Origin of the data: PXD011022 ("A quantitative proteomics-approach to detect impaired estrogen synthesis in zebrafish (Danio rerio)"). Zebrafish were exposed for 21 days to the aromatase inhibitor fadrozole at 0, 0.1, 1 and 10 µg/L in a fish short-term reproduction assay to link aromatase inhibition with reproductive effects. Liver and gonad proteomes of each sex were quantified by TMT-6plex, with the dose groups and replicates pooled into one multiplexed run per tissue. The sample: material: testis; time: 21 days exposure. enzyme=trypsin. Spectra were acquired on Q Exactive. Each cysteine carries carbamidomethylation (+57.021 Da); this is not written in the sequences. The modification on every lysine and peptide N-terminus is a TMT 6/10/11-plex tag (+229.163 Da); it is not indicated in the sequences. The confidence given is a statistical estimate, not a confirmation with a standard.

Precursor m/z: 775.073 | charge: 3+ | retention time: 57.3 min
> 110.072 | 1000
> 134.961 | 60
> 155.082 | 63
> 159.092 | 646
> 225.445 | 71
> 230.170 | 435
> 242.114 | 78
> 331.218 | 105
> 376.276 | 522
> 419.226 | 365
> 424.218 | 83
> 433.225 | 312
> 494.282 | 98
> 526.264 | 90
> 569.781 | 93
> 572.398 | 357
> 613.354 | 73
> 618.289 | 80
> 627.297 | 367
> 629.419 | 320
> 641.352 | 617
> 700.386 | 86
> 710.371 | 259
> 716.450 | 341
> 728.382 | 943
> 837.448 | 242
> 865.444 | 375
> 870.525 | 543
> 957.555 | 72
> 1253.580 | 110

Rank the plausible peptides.
TYFSHWSDLSPGSGPVK - very high, 99%

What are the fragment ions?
{"110.072": "immonium H", "155.082": "int. PG", "159.092": "immonium W", "230.170": "intact tag", "242.114": "int. SPG", "331.218": "b1", "376.276": "y1", "424.218": "b5-H2O^2+", "433.225": "b5^2+", "494.282": "b2", "526.264": "b6^2+", "569.781": "b7^2+", "572.398": "y3", "613.354": "a3", "618.289": "b8-H2O^2+", "627.297": "b8^2+", "629.419": "y4", "641.352": "b3", "700.386": "a4", "710.371": "b4-H2O", "716.450": "y5", "728.382": "b4", "837.448": "a5", "865.444": "b5", "870.525": "y7", "957.555": "y8", "1253.580": "b8"}

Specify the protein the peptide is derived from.
Hemoglobin subunit alpha (si:ch211-5k11.8, Q6ZM17), residues 42 to 58.

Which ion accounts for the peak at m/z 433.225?
m/z 433.225 represents b5^2+, namely the first 5 residues (TYFSH), charge 2+.

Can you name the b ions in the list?
b1, b2, b3, b4, b5, b6, b7 and b8.

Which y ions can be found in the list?
y1, y3, y4, y5, y7 and y8.